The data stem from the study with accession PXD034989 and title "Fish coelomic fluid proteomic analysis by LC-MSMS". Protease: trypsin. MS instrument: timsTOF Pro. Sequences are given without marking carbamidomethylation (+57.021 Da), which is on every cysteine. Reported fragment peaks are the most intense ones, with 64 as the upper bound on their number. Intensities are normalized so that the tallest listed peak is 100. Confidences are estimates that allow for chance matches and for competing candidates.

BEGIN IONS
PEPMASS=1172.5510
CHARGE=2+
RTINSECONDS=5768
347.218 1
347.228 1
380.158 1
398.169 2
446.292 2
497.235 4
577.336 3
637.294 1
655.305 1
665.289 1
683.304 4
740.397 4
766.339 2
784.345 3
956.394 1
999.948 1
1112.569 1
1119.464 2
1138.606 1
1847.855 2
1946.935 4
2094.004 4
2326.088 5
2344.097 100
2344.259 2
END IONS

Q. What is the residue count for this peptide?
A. Residues: 21.

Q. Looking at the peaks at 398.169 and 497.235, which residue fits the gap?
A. The difference is 99.066, which corresponds to valine (V), residue mass 99.068.

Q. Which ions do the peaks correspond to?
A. 347.228 (y(3)); 380.158 (b(3)-H2O); 398.169 (b(3)); 446.292 (y(4)); 497.235 (b(4)); 577.336 (y(5)); 655.305 (a(6)); 665.289 (b(6)-H2O); 683.304 (b(6)); 740.397 (y(6)); 766.339 (b(7)-H2O); 784.345 (b(7)); 956.394 (b(9)); 1119.464 (b(10)); 1138.606 (y(10)); 1847.855 (y(17)); 1946.935 (y(18)); 2094.004 (y(19)); 2344.097 (p)

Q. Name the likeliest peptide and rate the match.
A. YSFVGETGDYSADIVYMVLSK
Estimated confidence: 0.99
Competing matches: -

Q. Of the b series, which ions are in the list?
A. b3, b4, b6, b7, b9 and b10.

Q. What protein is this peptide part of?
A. Alpha-2-macroglobulin-like protein 1 (LOC113048797, A0A6P6K2M8, Carassius auratus), residues 481 to 501 (not unique: other genes encoding it, 4).

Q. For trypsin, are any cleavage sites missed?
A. There are none.

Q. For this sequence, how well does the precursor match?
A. With a calculated m/z of 1172.5563, the error comes to -4.5 ppm.